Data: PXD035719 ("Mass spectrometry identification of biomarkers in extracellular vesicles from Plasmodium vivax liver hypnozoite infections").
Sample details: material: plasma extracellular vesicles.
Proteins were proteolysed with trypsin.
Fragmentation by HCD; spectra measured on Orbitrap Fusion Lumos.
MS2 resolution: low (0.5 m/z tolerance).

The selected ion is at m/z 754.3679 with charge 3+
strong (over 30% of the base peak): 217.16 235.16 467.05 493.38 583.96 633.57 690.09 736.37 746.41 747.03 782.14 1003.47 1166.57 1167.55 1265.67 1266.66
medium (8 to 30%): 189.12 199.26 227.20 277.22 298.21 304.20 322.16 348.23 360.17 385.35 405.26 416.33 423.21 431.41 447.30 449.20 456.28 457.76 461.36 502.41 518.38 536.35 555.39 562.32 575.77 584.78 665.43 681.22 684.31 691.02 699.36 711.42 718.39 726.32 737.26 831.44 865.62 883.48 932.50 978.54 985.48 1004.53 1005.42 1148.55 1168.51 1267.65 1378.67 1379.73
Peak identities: 690.09 is b_13²⁺, 633.57 is b_12²⁺, 1166.57 is b_11, 1003.47 is b_10, 217.16 is y_2-H2O, 583.96 is b_11²⁺, 1265.67 is b_12, 493.38 is b_10-H2O²⁺, 782.14 is b_15²⁺, 746.41 is b_14²⁺, 235.16 is y_2, 1266.66 is b_12 M+1, 1167.55 is b_11 M+1, 423.21 is y_4, 502.41 is b_10²⁺, 1004.53 is b_10 M+1, 932.50 is b_9, 985.48 is b_10-H2O, 405.26 is y_4-H2O, 1378.67 is b_13, 536.35 is y_5, 1379.73 is b_13 M+1, 304.20 is y_3-H2O, 555.39 is b_6, 322.16 is y_3, 831.44 is b_8, 456.28 is b_5, 883.48 is y_8, 684.31 is b_7, 1148.55 is b_11-H2O, 699.36 is y_6, 518.38 is y_5-H2O, 978.54 is y_9-H2O
Plausible peptides:
  APSAEVEM(ox)TAYVLLAYLTSES [very high]
Mods: oxidation on M8
Elemental formula: C100H157N21O36S
Calculated monoisotopic mass: 2260.0821 Da
Precursor mass error: -0.1 ppm
Matched intensity: 66%
Measured neutral mass: 2260.082 Da
Stretches of unproven order: A1-E5, E20-S21